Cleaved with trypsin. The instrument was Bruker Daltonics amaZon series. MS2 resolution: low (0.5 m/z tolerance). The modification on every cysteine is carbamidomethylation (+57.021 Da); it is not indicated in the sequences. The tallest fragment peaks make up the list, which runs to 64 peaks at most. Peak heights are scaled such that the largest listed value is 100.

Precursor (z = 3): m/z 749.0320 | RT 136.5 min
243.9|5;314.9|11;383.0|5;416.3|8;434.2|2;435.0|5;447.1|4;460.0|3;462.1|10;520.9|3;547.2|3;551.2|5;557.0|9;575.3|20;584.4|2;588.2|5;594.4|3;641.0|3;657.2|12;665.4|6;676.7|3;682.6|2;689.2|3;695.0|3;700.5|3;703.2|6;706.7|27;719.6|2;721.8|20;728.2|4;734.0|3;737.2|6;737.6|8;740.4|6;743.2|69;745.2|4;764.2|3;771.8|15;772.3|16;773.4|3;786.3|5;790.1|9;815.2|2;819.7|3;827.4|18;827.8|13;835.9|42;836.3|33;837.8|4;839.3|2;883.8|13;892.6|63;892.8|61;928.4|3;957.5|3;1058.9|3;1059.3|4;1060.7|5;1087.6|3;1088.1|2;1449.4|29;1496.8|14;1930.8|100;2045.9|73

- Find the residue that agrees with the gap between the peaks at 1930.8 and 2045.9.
  Delta = 115.1; match: aspartate (D) (residue mass 115.0).

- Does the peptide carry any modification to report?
  Modifications to report: none.

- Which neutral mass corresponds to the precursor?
  Using (m/z − 1.00728) × 3, the mass is 2244.074 Da.

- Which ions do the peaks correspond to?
  1930.8 -> y15 | 2045.9 -> y16 | 743.2 -> prec-H2O^3 | 892.6 -> y14^2 | 835.9 -> y13^2 | 706.7 -> y17^3 | 575.3 -> b6 | 721.8 -> y11^2 | 772.3 -> y12^2 | 827.8 -> y13-NH3^2 | 883.8 -> y14-NH3^2 or y14-H2O^2 | 657.2 -> y10^2 | 314.9 -> b4 | 462.1 -> b5 | 790.1 -> b14^2 | 703.2 -> b7 | 786.3 -> b8-H2O | 551.2 -> y4 | 447.1 -> y7^2 | 1058.9 -> y17^2 | 676.7 -> b12^2 | 594.4 -> b11-H2O^2 | 520.9 -> y8^2 | 734.0 -> b13^2 | 1087.6 -> y18^2 | 682.6 -> y16^3 | 434.2 -> a5

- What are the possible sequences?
  1. AGADFIQTQCIFNLDKFEK: 99%

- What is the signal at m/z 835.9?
  Peak m/z 835.9 -> y13^2: the last 13 residues (QTQCIFNLDKFEK), charge 2+.

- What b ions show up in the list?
  b4, b5, b6, b7, b12, b13 and b14.

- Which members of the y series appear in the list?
  y4, y7, y8, y10, y11, y12, y13, y14, y15, y16, y17 and y18.